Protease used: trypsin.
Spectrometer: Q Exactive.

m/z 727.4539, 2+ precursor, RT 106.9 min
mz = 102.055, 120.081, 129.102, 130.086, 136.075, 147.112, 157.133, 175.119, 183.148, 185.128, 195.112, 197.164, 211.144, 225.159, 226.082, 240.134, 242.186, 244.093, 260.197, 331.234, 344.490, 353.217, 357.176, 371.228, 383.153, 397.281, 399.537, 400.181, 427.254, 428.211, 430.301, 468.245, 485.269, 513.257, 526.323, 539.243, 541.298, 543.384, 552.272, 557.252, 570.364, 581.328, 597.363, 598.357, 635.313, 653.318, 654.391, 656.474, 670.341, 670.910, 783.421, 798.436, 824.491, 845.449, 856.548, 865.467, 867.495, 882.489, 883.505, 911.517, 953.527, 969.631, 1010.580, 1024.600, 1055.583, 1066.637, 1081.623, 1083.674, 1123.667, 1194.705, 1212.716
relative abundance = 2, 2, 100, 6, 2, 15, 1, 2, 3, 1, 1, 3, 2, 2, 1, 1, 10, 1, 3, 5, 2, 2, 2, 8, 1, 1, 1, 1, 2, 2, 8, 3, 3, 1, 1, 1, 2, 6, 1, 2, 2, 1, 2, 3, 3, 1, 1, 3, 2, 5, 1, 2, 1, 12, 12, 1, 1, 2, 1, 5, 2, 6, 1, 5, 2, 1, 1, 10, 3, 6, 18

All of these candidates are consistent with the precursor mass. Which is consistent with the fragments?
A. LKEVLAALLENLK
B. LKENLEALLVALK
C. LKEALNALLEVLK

Candidate B, LKENLEALLVALK.

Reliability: very strong, 99%
Peak labels:
y1 147.112
y2 260.197
y3 331.234
y4 430.301
y5 543.384
y6 656.474
y8 856.548
y9 969.631
y10 1083.674
y11 1212.716
y12 2+ 670.910
b2 242.186
b3 371.228
b4 485.269
b5 598.357
b7 798.436
b8 911.517
b9 1024.600
b10 1123.667
b11 1194.705
b12 2+ 654.391
y1-H2O 129.102
y1-NH3 130.086
y10-NH3 1066.637
b2-NH3 225.159
b3-H2O 353.217
b4-NH3 468.245
b5-NH3 581.328
int. AL-CO 157.133
int. AL 185.128
int. EN-H2O 226.082
int. EN 244.093
int. ENL 357.176
int. ALLV 397.281
int. LEAL 427.254
int. NLEA 428.211
imm. E 102.055